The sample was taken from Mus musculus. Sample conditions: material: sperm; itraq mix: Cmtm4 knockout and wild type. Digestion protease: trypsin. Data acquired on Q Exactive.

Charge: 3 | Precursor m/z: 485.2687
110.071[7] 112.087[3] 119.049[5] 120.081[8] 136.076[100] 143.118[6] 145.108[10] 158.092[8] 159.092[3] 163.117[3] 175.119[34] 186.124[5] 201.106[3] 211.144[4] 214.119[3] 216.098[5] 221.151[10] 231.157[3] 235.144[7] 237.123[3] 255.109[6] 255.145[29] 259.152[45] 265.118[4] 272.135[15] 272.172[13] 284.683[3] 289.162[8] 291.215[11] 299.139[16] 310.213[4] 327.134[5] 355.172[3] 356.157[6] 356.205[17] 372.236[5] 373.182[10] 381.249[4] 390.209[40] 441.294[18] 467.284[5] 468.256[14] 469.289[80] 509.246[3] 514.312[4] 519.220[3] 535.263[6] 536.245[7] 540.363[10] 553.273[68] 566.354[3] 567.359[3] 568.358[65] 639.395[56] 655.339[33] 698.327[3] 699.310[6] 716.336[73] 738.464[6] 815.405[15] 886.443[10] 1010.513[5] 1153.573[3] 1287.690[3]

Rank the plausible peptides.
- (+144.10)-NPLVAVYYTNR | 0.99

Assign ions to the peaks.
175.119 is y1, 289.162 is y2, 390.209 is y3, 553.273 is y4, 716.336 is y5, 815.405 is y6, 886.443 is y7, 259.152 is b1, 356.205 is b2, 469.289 is b3, 568.358 is b4, 639.395 is b5, 738.464 is b6, 158.092 is y1-NH3, 272.135 is y2-NH3, 373.182 is y3-NH3, 535.263 is y4-H2O, 536.245 is y4-NH3, 698.327 is y5-H2O, 699.310 is y5-NH3, 231.157 is a1, 441.294 is a3, 540.363 is a4, 211.144 is int. PL, 216.098 is int. TN, 237.123 is int. YT-CO, 265.118 is int. YT, 299.139 is int. YY-CO, 310.213 is int. PLV, 327.134 is int. YY, 381.249 is int. PLVA, 112.087 is imm(R-NH3), 136.076 is imm(Y), 145.108 is tag ion

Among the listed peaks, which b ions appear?
b1, b2, b3, b4, b5 and b6.

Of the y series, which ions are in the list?
y1, y2, y3, y4, y5, y6 and y7.

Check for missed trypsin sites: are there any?
Zero missed sites.